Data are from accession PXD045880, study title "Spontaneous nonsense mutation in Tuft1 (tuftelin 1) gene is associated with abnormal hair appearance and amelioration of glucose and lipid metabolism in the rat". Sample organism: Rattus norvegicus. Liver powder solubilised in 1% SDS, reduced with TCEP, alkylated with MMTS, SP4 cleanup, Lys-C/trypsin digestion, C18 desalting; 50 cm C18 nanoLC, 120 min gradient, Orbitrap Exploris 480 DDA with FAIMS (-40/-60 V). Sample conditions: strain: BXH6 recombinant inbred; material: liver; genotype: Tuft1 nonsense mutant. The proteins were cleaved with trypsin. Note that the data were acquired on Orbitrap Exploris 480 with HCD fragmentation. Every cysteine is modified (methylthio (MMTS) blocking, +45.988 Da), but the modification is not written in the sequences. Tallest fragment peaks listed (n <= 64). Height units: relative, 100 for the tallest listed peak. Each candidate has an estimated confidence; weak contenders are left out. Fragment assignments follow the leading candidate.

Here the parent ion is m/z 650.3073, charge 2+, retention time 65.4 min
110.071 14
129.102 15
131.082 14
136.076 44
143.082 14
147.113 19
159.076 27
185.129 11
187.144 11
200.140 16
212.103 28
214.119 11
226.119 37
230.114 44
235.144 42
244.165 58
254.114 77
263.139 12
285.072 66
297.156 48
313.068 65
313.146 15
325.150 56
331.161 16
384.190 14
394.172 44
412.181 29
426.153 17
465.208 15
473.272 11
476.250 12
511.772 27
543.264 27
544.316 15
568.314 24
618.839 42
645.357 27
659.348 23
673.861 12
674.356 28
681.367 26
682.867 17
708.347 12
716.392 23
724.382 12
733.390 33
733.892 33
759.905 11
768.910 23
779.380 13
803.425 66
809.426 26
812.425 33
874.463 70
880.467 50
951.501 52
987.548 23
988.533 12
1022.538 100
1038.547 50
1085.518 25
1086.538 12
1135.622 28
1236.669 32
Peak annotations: 129.102 y1-H2O, 136.076 Y immonium, 147.113 y1, 200.140 y2-H2O, 212.103 internal-ASA-H2O, 230.114 internal-ASA, 285.072 a2, 313.068 b2, 426.153 b3, 645.357 y7, 716.392 y8, 803.425 y9, 874.463 y10, 987.548 y11
Rank 1: CYIASAGADALAK (99%)
Modified residues: only the fixed ones | Calculated mass: 1298.5999 Da | Error: +0.1 ppm | Explained intensity: 27% | Backbone bonds with an ion: 6 of 12 | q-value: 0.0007 | From protein: Striatin (Strn, P70483) | Protein positions: 765-777 | Order not fixed by the main ion series: C1-Y2, G7-A12